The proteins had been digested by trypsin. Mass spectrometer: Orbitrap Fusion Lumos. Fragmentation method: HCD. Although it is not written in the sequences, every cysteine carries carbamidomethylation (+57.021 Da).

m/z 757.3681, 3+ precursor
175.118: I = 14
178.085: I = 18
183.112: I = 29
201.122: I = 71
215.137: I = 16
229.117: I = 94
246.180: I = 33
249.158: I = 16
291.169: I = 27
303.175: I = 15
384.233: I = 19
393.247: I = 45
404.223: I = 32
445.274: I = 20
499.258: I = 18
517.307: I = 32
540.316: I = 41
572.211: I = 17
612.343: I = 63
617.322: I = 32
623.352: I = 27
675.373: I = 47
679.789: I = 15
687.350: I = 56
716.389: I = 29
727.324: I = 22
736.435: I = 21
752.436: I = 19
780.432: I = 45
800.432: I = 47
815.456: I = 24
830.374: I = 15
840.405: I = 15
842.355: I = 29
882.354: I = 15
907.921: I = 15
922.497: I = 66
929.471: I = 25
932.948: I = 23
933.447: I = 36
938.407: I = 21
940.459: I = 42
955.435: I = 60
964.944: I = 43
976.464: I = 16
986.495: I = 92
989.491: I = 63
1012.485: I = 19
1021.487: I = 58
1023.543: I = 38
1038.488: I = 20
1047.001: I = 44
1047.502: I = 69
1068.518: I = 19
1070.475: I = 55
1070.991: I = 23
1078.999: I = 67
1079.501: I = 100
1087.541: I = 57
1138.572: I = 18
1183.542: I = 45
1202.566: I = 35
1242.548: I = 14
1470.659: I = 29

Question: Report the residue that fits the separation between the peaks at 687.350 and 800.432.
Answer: The difference is 113.082, which corresponds to leucine or isoleucine (L/I), residue mass 113.084.

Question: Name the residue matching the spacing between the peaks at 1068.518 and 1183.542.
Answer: The interval measures 115.024 and matches aspartate (D), residue mass 115.027.

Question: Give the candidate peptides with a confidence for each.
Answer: IDLNRPACQDTGEIM[Oxidation]FFVK, 0.99

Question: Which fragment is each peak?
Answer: a2 201.122, b2 229.117, y2 246.180, int. LNR 384.233, y3 393.247, int. DLNR 499.258, y4 540.316, int. PACQD 572.211, b5 612.343, y5-CH4SO 623.352, y5 687.350, b13-NH3^2 727.324, y6-CH4SO 736.435, a7 752.436, b7 780.432, y6 800.432, y15^2 907.921, y8-CH4SO 922.497, y7 929.471, y16-CH4SO^2 932.948, y16-CH4SO^2 iso1 933.447, b8 940.459, y16^2 964.944, y8 986.495, y17-CH4SO^2 989.491, y17-H2O^2 1012.485, y17^2 1021.487, y9-CH4SO 1023.543, y18-CH4SO^2 1047.001, y18-CH4SO^2 iso1 1047.502, b9 1068.518, y18^2 1078.999, y18^2 iso1 1079.501, y9 1087.541, y10-CH4SO 1138.572, b10 1183.542, y10 1202.566, b13 1470.659

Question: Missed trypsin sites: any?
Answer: No missed cleavages.

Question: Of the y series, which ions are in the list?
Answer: y2, y3, y4, y5, y6, y7, y8, y9, y10, y15, y16, y17 and y18.

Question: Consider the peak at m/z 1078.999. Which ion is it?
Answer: The peak at m/z 1078.999 is assigned to y18^2, which represents the last 18 residues (DLNRPACQDTGEIMFFVK), charge 2+.

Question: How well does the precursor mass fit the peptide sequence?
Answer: We calculate m/z 757.3697, so the error is -2.0 ppm.